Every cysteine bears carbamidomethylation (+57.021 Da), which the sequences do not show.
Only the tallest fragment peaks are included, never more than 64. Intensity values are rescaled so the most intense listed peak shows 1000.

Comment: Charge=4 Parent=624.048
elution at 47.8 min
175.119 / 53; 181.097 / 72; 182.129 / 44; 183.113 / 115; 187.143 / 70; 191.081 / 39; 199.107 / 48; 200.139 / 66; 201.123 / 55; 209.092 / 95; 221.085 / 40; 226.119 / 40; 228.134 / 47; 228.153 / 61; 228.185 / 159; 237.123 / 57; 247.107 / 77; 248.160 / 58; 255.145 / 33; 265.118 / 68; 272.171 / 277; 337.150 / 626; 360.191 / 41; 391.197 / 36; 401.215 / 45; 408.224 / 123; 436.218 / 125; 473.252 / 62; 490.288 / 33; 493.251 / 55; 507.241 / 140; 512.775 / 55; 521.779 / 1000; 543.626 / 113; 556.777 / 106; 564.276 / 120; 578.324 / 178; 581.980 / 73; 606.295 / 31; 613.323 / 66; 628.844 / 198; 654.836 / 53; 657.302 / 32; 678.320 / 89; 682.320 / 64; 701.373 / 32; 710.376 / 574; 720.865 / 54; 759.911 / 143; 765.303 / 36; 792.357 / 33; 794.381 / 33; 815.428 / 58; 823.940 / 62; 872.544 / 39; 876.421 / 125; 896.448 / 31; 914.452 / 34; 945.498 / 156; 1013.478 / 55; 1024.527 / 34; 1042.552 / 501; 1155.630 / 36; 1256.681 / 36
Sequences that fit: {"DQTIRFDHVITNM(ox)NNNYEPR": "confident"}
Molecular formula: C105H161N33O36S; Calculated mass: 2492.1503 Da; Intensity explained: 18%; Bond coverage: 12 of 19; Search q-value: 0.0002; Taxon: Homo sapiens
What each peak is:
- 175.119: y1
- 255.145: y2-NH3
- 272.171: y2
- 401.215: y3
- 507.241: b8 2+
- 556.777: b9 2+
- 564.276: y4
- 613.323: b10 2+
- 654.836: b11-H2O 2+
- 678.320: y5
- 720.865: b12 2+
- 792.357: y6
- 794.381: b13 2+
- 876.421: b7
- 1013.478: b8
Probably mixed in: EPQVYTLPPSRDELTK (3+, m/z 624.99): y2 248.160, y4 490.288, y8 945.498, y9 1042.552, y10 1155.630, y11 1256.681

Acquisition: Derived from Homo sapiens. The protease used was trypsin. Peptide fragmentation: HCD.